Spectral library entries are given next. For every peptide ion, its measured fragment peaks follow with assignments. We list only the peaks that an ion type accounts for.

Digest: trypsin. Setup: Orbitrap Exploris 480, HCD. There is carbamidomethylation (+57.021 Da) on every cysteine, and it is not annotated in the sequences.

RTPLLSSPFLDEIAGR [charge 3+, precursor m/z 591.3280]
- (120.081,1000) (imm. F)
- (660.332,842) (y6)
- (755.440,650) (b7)
- (773.415,538) (y7)
- (468.292,376) (b4)
- (999.560,363) (b9)
- (1017.535,342) (y9)
- (545.305,330) (y5)
- (175.119,327) (y1)
- (920.484,326) (y8)
- (581.379,275) (b5)
- (229.118,264) (internal-LD)
- (737.432,260) (b7-H2O)
- (416.262,237) (y4)
- (509.270,214) (y9++)
- (303.177,211) (y3)
- (201.123,194) (internal-LS)
- (650.399,168) (b6-H2O)
- (727.450,153) (a7)
- (668.412,150) (b6)
- (157.134,142) (internal-IA-CO)
- (232.140,118) (y2)
- (185.128,107) (internal-IA)
- (183.113,107) (internal-LS-H2O)
- (971.563,93) (a9)
- (102.055,77) (imm. E)
- (369.220,72) (b7-H2O++)
- (473.241,71) (internal-PFLD)
- (291.193,65) (b5++)
- (325.702,59) (b6-H2O++)
- (245.077,56) (internal-DE)
ID confidence: very high

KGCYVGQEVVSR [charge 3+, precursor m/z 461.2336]
- (361.219,1000) (y3)
- (589.329,781) (y5)
- (509.216,516) (b4)
- (102.055,476) (imm. E)
- (608.284,471) (b5)
- (262.150,404) (y2)
- (175.118,359) (y1)
- (922.404,302) (b8)
- (665.307,286) (b6)
- (793.363,281) (b7)
- (101.071,277) (imm. Q)
- (186.087,231) (internal-GQ)
- (757.381,225) (y7-NH3)
- (774.406,192) (y7)
- (136.075,170) (imm. Y)
- (580.286,121) (a5)
- (571.317,106) (y5-H2O)
- (700.361,105) (y6-NH3)
- (346.155,94) (b3)
- (717.384,91) (y6)
- (245.124,85) (y2-NH3)
- (481.222,80) (a4)
- (381.123,73) (internal-GCY)
- (350.193,70) (y6-H2O++)
ID confidence: very high

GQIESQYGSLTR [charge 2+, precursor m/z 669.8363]
- (186.087,1000) (b2)
- (1040.499,686) (y9)
- (911.456,656) (y8)
- (1153.583,359) (y10)
- (696.366,320) (y6)
- (533.303,273) (y5)
- (169.061,223) (b2-NH3)
- (824.426,177) (y7)
- (299.171,164) (b3)
- (243.133,110) (internal-IE)
- (175.118,74) (y1)
- (1022.488,71) (y9-H2O)
- (215.138,55) (internal-LT)
- (276.166,54) (y2)
- (476.283,53) (y4)
- (428.212,50) (b4)
- (389.250,41) (y3)
- (807.400,36) (y7-NH3)
- (411.186,34) (b4-NH3)
- (894.433,34) (y8-NH3)
- (158.092,28) (a2)
- (101.071,26) (imm. Q)
- (282.144,23) (b3-NH3)
- (216.097,20) (internal-SQ)
- (893.441,20) (y8-H2O)
- (1135.562,18) (y10-H2O)
- (271.175,18) (a3)
- (400.218,17) (a4)
- (197.129,17) (internal-LT-H2O)
- (102.055,16) (imm. E)
ID confidence: very high

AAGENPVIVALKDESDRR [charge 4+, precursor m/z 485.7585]
- (115.087,1000) (a2)
- (749.422,797) (y13++)
- (651.362,737) (y11++)
- (143.081,582) (b2)
- (594.819,364) (y10++)
- (806.441,264) (y14++)
- (545.283,249) (y9++)
- (200.103,240) (b3)
- (175.119,226) (y1)
- (102.055,199) (imm. E)
- (172.108,185) (a3)
- (700.897,179) (y12++)
- (301.113,157) (internal-GEN)
- (443.189,150) (b5)
- (182.093,147) (b3-H2O)
- (331.220,146) (y2)
ID confidence: very high